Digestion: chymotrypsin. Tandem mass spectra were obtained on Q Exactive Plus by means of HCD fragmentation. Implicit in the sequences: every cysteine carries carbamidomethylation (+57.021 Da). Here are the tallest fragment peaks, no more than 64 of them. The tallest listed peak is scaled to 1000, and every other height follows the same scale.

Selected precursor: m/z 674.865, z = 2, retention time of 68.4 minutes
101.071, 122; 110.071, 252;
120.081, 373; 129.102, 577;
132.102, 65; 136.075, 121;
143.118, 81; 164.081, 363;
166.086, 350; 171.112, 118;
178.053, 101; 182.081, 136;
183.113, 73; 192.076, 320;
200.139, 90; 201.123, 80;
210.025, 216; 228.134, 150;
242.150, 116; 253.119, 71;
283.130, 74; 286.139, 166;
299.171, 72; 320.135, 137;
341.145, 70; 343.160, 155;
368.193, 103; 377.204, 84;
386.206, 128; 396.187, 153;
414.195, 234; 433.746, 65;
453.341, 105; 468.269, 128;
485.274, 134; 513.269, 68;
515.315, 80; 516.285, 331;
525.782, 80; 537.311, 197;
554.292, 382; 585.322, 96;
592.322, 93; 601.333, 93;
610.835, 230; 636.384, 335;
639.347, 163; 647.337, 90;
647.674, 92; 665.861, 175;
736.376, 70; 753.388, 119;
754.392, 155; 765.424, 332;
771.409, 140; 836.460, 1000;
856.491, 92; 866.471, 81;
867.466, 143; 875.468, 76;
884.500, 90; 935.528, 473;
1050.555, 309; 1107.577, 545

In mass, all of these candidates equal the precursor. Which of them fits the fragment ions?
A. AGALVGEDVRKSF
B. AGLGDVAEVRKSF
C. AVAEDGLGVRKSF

AGLGDVAEVRKSF, option B. The b and y ions that match come to 7 for A, 19 for B and 10 for C.

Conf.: 99%
Interpreted peaks:
166.086,y(1)
253.119,y(2)
537.311,y(4)
636.384,y(5)
765.424,y(6)
836.460,y(7)
935.528,y(8)
468.269,y(8)++
1050.555,y(9)
525.782,y(9)++
1107.577,y(10)
554.292,y(10)++
610.835,y(11)++
639.347,y(12)++
242.150,b(3)
299.171,b(4)
414.195,b(5)
513.269,b(6)
592.322,b(12)++
396.187,b(5)-H2O
101.071,a(2)
386.206,a(5)
485.274,a(6)
665.861,precursor-H2O++
143.118,internal-GL-CO
171.112,internal-GL
228.134,internal-GLG
286.139,internal-LGD
343.160,internal-GLGD
120.081,imm. F